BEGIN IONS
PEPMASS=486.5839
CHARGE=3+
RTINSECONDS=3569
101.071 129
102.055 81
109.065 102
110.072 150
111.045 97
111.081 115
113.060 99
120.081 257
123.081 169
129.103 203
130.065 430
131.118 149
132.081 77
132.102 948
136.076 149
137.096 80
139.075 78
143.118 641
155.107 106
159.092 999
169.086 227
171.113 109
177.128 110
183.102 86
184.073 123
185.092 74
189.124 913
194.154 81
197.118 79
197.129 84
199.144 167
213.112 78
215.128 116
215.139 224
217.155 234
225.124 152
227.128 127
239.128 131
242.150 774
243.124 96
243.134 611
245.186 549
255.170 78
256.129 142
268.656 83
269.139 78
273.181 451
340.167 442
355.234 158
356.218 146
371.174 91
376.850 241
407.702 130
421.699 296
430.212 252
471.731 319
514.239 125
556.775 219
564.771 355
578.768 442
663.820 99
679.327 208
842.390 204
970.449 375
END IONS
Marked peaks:
  132.102 y1 +L
  189.124 y2 +G
  679.327 b6
  340.167 b6++
  842.390 b7 +Y
  421.699 b7++
  970.449 b8 +Q
  578.768 b9++ +W
  663.820 b11++ +IG
  171.113 y2-H2O
  101.071 Q immonium
  110.072 H immonium
  136.076 Y immonium
  159.092 W immonium
Putative peptide: NRVGHDYQWIGL - 99%
Mods: none
Formula: C66H96N20O18
Calculated mass: 1456.7211 Da
Matched intensity: 36%
Protein match: Versican core protein (Vcan, Q62059)
Location: 3179-3190
Measured neutral mass: 1456.730 Da
Order taken from the database: N1-D6

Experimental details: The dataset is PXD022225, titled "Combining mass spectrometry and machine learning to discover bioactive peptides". Sampled organism(s): Mus musculus. Recorded for this sample: material: brain; strain: C57BL/KS; genotype: Lepr db/+; health: lean control; time: age 15 weeks. Data were acquired on peptides that had not been treated with a protease. Fragmentation = HCD.